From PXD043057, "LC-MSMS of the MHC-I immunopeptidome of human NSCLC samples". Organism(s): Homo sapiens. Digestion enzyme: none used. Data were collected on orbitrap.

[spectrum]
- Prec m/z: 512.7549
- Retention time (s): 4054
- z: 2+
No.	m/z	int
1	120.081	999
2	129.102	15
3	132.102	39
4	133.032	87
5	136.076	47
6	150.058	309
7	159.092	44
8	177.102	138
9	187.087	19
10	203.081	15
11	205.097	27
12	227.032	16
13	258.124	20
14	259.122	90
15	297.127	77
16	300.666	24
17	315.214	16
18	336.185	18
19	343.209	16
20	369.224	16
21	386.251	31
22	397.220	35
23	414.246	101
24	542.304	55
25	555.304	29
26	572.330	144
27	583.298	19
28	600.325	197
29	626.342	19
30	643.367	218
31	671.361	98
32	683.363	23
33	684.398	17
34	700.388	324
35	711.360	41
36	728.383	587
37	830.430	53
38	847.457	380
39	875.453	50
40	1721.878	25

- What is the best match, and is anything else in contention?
  RSVAWAGFM
Posterior probability: 99%

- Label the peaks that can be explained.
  {"120.08": "imm(F)", "150.06": "y1", "159.09": "imm(W)", "177.10": "int(GF-CO)", "205.10": "int(GF)", "258.12": "int(AW)", "297.13": "y2", "300.67": "b5^2", "315.21": "a3", "336.19": "b6^2", "343.21": "b3", "386.25": "a4", "397.22": "b4-NH3", "414.25": "b4", "572.33": "a5", "583.30": "b5-NH3", "600.33": "b5", "643.37": "a6", "671.36": "b6", "700.39": "a7", "711.36": "b7-NH3", "728.38": "b7", "847.46": "a8", "875.45": "b8"}

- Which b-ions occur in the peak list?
  b3, b4, b5, b6, b7 and b8.